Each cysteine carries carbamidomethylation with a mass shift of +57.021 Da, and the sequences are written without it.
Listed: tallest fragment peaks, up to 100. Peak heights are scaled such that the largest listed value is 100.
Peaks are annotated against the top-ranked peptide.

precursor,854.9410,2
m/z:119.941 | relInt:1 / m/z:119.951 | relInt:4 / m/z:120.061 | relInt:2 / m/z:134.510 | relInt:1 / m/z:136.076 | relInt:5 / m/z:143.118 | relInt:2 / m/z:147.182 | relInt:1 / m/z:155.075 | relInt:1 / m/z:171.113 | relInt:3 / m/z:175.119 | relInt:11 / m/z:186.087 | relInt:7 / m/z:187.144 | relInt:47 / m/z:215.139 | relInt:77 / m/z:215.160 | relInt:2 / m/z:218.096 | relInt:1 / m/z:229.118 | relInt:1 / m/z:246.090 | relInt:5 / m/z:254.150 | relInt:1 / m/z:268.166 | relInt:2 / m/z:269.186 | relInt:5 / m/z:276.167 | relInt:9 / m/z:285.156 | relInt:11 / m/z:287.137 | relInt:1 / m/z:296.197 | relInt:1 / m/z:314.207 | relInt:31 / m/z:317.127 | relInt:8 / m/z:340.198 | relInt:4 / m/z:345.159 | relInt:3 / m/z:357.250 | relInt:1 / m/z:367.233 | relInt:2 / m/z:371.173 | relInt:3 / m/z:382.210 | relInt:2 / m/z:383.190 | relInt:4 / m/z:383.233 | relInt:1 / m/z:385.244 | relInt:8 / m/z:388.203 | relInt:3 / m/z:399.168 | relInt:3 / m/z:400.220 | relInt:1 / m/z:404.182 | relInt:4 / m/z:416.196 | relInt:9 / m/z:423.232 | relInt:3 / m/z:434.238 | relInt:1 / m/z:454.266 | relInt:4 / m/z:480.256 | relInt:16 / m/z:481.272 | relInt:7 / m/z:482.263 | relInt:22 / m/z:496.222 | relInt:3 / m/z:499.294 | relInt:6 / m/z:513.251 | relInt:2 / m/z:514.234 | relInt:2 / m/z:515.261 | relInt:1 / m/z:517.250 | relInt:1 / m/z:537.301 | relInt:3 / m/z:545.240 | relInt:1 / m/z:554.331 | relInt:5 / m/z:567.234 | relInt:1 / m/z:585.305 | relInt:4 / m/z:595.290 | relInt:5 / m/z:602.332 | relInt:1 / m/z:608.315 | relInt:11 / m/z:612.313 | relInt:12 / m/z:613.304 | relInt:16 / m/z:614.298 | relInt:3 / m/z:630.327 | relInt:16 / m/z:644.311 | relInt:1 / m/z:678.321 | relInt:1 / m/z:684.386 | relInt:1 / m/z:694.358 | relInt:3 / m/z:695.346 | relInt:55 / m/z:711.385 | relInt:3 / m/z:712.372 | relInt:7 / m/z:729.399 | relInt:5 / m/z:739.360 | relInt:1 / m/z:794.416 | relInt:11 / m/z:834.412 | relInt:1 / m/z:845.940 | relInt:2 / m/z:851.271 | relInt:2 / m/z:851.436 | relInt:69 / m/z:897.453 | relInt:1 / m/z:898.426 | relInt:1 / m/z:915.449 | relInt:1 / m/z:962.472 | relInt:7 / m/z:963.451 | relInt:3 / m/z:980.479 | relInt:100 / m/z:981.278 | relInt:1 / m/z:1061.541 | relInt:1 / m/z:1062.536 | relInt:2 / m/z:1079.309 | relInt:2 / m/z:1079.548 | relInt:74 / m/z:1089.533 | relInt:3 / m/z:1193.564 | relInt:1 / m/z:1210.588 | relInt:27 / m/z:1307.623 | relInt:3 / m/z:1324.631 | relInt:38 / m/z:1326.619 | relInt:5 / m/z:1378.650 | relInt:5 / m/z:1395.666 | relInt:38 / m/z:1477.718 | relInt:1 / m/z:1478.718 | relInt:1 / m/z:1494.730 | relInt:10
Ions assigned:
- 175.119: y1 +R
- 276.167: y2 +T
- 423.232: y3 +F
- 480.256: y4 +G
- 608.315: y5 +Q
- 695.346: y6 +S
- 794.416: y7 +V
- 851.436: y8 +G
- 980.479: y9 +E
- 1079.548: y10 +V
- 1210.588: y11 +M
- 1324.631: y12 +N
- 1395.666: y13 +A
- 1494.730: y14 +V
- 215.139: b2 +TL
- 314.207: b3 +V
- 385.244: b4 +A
- 630.327: b6 +NM
- 729.399: b7 +V
- 678.321: y6-NH3
- 834.412: y8-NH3
- 962.472: y9-H2O
- 963.451: y9-NH3
- 1061.541: y10-H2O
- 1193.564: y11-NH3
- 1378.650: y13-NH3
- 1477.718: y14-NH3
- 739.360: y14-NH3++
- 296.197: b3-H2O
- 367.233: b4-H2O
- 481.272: b5-H2O
- 482.263: b5-NH3
- 612.313: b6-H2O
- 613.304: b6-NH3
- 711.385: b7-H2O
- 712.372: b7-NH3
- 897.453: b9-H2O
- 898.426: b9-NH3
- 187.144: a2
- 357.250: a4
- 602.332: a6
- 845.940: precursor-H2O++
- 143.118: internal VA-CO
- 171.113: internal VA
- 186.087: internal AN
- 218.096: internal NM-CO
- 229.118: internal VE
- 246.090: internal NM
- 285.156: internal VAN
- 317.127: internal ANM
- 345.159: internal NMV
- 416.196: internal VANM
- 1062.536: y10-H2O iso1
- 1478.718: y14-NH3 iso1
Peptide: TLVANMVEGVSQGFTR [99%]
PTMs: none; Elemental formula: C73H121N21O24S; Bonds covered: 14 of 15; Precursor neutral mass: 1707.867 Da; Stretches of unproven order: T1-L2

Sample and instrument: Digestion enzyme: trypsin. Run on Q Exactive, fragmented with HCD.